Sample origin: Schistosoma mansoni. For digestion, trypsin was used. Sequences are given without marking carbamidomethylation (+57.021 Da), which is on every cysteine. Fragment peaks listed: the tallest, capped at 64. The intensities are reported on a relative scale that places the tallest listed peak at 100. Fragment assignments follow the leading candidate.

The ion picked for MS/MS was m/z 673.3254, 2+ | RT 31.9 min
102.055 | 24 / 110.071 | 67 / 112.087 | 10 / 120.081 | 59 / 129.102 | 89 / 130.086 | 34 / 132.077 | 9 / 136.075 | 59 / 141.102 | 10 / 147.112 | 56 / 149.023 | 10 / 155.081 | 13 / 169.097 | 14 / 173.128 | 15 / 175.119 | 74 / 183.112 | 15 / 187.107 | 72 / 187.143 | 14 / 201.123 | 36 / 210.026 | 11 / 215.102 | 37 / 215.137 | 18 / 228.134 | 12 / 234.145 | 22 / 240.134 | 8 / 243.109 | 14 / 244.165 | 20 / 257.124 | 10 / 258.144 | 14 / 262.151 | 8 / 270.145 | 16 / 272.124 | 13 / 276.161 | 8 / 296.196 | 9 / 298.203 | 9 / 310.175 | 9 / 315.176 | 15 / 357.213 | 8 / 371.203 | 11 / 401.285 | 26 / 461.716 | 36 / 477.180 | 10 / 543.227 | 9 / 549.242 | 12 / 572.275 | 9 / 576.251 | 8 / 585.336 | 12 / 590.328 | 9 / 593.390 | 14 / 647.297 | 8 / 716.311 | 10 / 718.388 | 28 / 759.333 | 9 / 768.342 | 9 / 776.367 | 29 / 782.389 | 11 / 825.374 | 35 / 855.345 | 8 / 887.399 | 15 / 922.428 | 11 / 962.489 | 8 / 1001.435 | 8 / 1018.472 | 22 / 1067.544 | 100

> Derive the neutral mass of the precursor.
It comes to 1344.636 Da, via (m/z − 1.00728) × 2.

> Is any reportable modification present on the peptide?
Nope.

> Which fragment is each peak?
147.112: y1
234.145: y2
371.203: y3
572.275: y5
776.367: y7
1018.472: y9
215.102: b2
129.102: y1-H2O
130.086: y1-NH3
759.333: y7-NH3
887.399: y8-NH3
1001.435: y9-NH3
310.175: b3-H2O
187.107: a2
110.071: imm H
120.081: imm F

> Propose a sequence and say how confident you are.
1. DVINQGFSNHSK, probability 99%